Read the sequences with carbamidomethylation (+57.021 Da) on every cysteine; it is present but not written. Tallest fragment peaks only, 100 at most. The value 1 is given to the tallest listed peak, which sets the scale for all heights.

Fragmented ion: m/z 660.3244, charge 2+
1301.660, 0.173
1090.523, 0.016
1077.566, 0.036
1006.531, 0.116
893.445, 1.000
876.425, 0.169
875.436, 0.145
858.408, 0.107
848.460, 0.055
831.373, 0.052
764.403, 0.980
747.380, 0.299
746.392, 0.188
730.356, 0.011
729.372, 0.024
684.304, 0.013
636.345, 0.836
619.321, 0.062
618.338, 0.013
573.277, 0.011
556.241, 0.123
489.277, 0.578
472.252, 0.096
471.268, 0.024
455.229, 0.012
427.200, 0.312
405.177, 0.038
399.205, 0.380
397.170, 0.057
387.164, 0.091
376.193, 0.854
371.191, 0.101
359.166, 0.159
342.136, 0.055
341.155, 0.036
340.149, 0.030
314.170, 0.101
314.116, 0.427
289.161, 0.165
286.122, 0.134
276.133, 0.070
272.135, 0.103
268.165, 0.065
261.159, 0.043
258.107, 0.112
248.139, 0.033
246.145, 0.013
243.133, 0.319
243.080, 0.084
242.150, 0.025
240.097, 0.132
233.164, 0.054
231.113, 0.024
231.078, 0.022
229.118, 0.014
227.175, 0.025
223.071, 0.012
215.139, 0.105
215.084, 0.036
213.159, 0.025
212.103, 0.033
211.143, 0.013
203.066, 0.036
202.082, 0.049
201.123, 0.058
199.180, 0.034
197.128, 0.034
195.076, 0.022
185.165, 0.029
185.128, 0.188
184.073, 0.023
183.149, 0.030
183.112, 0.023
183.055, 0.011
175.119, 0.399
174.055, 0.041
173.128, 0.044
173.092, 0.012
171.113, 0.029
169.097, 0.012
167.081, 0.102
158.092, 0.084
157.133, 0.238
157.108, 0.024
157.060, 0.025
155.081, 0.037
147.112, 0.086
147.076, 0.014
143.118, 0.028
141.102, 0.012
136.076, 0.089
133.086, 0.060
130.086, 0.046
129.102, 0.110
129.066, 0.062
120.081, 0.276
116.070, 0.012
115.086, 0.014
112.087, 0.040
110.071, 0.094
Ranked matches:
- [Gln->pyro-Glu]-QMALEQFLSNR, almost certain
Modified residues: cyclisation to pyroglutamate on the N-terminus
Formula: C57H90N16O18S
Calculated monoisotopic mass: 1318.6340 Da
Precursor error: +0.2 ppm
Protein match: Atlastin-like (LOC118270409, A0A9R0DWA5)
Species: Spodoptera frugiperda
Assigned peaks: [(112.09, "immonium R-17"), (120.08, "immonium F"), (157.11, "y1-18"), (157.13, "int. AL-28"), (158.09, "y1-17"), (173.13, "int. LS-28"), (175.12, "y1"), (183.11, "int. LS-18"), (184.07, "int. SN-18"), (185.13, "int. AL"), (201.12, "int. LS"), (202.08, "int. SN"), (215.08, "a2"), (215.14, "int. LE-28"), (233.16, "int. FL-28"), (240.10, "int. EQ-18"), (243.08, "b2"), (243.13, "int. LE"), (248.14, "int. QF-28"), (258.11, "int. EQ"), (261.16, "int. FL"), (272.14, "y2-17"), (276.13, "int. QF"), (286.12, "a3"), (289.16, "y2"), (314.12, "b3"), (314.17, "int. ALE"), (359.17, "y3-17"), (371.19, "int. LEQ"), (376.19, "y3"), (387.16, "int. EQF-18"), (399.21, "a4"), (405.18, "int. EQF"), (427.20, "b4"), (471.27, "y4-18"), (472.25, "y4-17"), (489.28, "y4"), (556.24, "b5"), (618.34, "y5-18"), (619.32, "y5-17"), (636.35, "y5"), (684.30, "b6"), (746.39, "y6-18"), (747.38, "y6-17"), (764.40, "y6"), (831.37, "b7"), (875.44, "y7-18"), (876.43, "y7-17"), (893.45, "y7"), (1006.53, "y8"), (1077.57, "y9")]

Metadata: Organisms in this study: Spodoptera frugiperda and Trichoplusia ni. The sample: strain: Sf21; material: cells; extract: tryptic peptides, high pH reversed-phase prefractionated; method: MaxQuant Andromeda peak list, HCD FTMS. The digest was prepared with trypsin. Processing: isotope clusters collapsed and converted to charge 1; other peaks left as measured.